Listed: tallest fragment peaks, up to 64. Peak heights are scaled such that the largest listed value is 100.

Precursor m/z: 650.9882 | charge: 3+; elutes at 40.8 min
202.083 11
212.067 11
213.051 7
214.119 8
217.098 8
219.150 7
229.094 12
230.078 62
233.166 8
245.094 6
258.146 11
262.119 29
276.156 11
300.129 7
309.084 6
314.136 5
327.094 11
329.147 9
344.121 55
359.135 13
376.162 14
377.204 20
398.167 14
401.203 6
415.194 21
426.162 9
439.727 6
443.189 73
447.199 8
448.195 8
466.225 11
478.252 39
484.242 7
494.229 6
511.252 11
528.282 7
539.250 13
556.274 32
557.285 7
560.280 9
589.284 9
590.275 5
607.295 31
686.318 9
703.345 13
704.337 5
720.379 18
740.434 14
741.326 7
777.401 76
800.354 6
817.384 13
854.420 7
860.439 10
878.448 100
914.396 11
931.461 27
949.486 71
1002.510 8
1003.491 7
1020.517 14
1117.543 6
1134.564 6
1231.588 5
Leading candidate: NDNVIFNNAATGLETTEK (high, 99%)
PTMs: none | Chemical formula: C82H131N23O32 | Precursor mass error: +5.0 ppm | Bond coverage: 15 of 17 | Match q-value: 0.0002 | Species: Galleria mellonella | Observed mass: 1949.943 Da
Explained peaks: a2 = 202.08; b2-18 = 212.07; b2-17 = 213.05; int(NV) = 214.12; int(NN) = 229.09; b2 = 230.08; y2-18 = 258.15; int(FN) = 262.12; y2 = 276.16; int(NNA) = 300.13; b3-17 = 327.09; int(DNV) = 329.15; b3 = 344.12; int(FNN) = 376.16; y3 = 377.20; int(TGLE) = 401.20; a4 = 415.19; b4-17 = 426.16; y8^2 = 439.73; b4 = 443.19; int(FNNA) = 447.20; y4 = 478.25; a5 = 528.28; b5-17 = 539.25; b5 = 556.27; y5-18 = 589.28; y5 = 607.30; b6-17 = 686.32; b6 = 703.35; y6 = 720.38; y7 = 777.40; b7-17 = 800.35; b7 = 817.38; y8-18 = 860.44; y8 = 878.45; b8-17 = 914.40; y9 = 949.49; y10-18 = 1002.51; y10-17 = 1003.49; y10 = 1020.52; y11-17 = 1117.54; y11 = 1134.56

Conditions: Material from Galleria mellonella was analysed. Experimental condition: material: saliva; time: larva; medium: beeswax. Protein digestion was performed with trypsin. Instrument | Q Exactive HF.